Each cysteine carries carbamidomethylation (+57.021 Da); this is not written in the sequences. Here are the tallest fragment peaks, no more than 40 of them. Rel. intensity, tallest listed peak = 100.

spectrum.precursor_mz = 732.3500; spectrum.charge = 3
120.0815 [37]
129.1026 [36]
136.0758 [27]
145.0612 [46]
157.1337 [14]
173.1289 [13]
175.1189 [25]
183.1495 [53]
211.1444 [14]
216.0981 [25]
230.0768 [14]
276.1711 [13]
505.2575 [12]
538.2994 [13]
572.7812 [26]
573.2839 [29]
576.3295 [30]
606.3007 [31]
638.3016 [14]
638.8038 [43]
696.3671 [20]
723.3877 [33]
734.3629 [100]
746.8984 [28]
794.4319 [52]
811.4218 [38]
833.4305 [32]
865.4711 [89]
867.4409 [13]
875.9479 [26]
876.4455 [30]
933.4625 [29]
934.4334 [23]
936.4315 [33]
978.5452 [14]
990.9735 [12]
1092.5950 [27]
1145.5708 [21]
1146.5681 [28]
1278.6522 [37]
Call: SGANDEETLADNIAAFSRWK, high, 99%
Mods: none | Elemental formula: C94H143N27O34 | Mass error: -0.4 ppm | Intensity explained: 52% | Organism: Homo sapiens | Residues the ladder does not order: S1-G2, A10-D11, S17-K20
Fragment matches:
120.0815 [37] (immonium F)
129.1026 [36] (y1-18)
136.0758 [27] (?)
145.0612 [46] (b2)
157.1337 [14] (?)
173.1289 [13] (?)
175.1189 [25] (?)
183.1495 [53] (?)
211.1444 [14] (?)
216.0981 [25] (b3)
230.0768 [14] (int. ND)
276.1711 [13] (?)
505.2575 [12] (?)
538.2994 [13] (?)
572.7812 [26] (?)
573.2839 [29] (?)
576.3295 [30] (y4)
606.3007 [31] (?)
638.3016 [14] (?)
638.8038 [43] (?)
696.3671 [20] (y12^2)
723.3877 [33] (y5)
734.3629 [100] (?)
746.8984 [28] (y13^2)
794.4319 [52] (y6)
811.4218 [38] (y14^2)
833.4305 [32] (?)
865.4711 [89] (y7)
867.4409 [13] (y15-17^2)
875.9479 [26] (y15^2)
876.4455 [30] (y15^2 iso1)
933.4625 [29] (y16^2)
934.4334 [23] (?)
936.4315 [33] (?)
978.5452 [14] (y8)
990.9735 [12] (?)
1092.5950 [27] (y9)
1145.5708 [21] (?)
1146.5681 [28] (?)
1278.6522 [37] (y11)

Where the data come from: The specimen is from Homo sapiens. The proteins were cleaved with trypsin. Fragmentation was carried out by HCD.